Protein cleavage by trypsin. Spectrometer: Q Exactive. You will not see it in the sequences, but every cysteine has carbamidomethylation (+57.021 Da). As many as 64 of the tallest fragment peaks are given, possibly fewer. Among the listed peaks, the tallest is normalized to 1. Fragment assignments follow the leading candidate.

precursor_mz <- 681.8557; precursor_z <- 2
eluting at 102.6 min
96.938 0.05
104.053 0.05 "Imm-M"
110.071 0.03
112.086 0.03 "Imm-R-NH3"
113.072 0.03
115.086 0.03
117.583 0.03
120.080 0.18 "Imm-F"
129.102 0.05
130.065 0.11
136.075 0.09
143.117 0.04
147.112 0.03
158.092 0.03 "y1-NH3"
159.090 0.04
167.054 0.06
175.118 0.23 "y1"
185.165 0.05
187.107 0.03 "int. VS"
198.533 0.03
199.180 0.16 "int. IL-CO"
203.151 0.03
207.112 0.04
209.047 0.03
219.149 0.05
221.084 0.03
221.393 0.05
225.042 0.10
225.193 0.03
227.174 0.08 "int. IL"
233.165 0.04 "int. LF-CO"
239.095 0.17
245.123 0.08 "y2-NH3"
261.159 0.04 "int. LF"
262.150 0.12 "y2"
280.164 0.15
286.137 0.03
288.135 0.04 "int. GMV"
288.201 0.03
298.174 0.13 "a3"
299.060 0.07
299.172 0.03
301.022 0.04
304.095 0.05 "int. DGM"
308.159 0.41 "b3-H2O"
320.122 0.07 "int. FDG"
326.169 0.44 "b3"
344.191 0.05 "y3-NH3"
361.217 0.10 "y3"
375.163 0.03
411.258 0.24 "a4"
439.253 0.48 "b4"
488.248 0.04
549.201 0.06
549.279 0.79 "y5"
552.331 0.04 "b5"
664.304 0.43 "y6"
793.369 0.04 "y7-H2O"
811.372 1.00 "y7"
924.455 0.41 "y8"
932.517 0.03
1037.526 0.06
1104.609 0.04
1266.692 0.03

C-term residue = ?
The residue is arginine (R).

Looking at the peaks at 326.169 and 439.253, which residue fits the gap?
The difference is 113.084, which corresponds to leucine or isoleucine (L/I), residue mass 113.084.

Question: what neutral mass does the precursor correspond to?
Multiplying (m/z − 1.00728) by 2 gives a neutral mass of 1361.697 Da.

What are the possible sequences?
(-17.03)-QTILLFDGMVSR - 99%

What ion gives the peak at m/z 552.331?
m/z 552.331 is identified as b5, representing the first 5 residues (QTILL), charge 1+.

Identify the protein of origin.
Peptidase C14 caspase domain-containing protein (NITMOv2_3684, A0A0K2GGK9), residues 500 to 511.